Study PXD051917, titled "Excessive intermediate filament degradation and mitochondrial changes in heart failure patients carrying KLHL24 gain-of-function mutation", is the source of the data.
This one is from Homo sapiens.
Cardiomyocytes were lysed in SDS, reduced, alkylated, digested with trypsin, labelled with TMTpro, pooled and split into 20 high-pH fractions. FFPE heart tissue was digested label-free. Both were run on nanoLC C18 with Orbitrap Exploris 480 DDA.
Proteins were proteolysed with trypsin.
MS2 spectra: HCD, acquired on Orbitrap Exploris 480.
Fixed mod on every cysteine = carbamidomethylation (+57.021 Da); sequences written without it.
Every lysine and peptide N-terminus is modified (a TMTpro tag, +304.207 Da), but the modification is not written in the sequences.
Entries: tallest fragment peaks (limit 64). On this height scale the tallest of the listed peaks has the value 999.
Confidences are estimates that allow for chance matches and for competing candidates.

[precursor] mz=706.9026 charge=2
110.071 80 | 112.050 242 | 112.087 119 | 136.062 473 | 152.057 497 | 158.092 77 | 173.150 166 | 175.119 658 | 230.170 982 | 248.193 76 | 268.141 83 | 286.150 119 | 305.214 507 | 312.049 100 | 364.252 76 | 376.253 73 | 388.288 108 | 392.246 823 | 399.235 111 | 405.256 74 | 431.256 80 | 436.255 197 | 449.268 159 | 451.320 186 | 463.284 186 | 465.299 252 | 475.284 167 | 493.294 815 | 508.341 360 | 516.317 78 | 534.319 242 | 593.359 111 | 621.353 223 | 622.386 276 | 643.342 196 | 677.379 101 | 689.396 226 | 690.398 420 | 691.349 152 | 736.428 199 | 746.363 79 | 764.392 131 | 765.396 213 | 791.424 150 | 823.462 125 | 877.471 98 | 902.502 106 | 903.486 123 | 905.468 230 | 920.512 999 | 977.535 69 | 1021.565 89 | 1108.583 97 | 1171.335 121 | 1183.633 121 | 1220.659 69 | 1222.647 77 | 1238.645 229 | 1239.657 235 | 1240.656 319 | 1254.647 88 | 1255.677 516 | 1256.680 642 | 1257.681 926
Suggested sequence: STPSNNGK
P(correct): 0.99
Mods: only the fixed ones; Formula: C47[13C]14H103N13[15N]4O20; Intensity explained: 36%; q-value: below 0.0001; Source protein: BSD domain-containing protein 1 (BSDC1, Q9NW68); Species: Homo sapiens; Observed mass: 1411.791 Da; Residues the ladder does not order: none
Assignments: 305.214 -> tag ion | 364.252 -> a1 | 392.246 -> b1 | 451.320 -> y1 | 465.299 -> a2 | 475.284 -> b2-18 | 493.294 -> b2 | 508.341 -> y2 | 622.386 -> y3 | 677.379 -> b4 | 736.428 -> y4 | 791.424 -> b5 | 823.462 -> y5 | 877.471 -> a6 | 902.502 -> y6-18 | 903.486 -> y6-17 | 905.468 -> b6 | 920.512 -> y6 | 1021.565 -> y7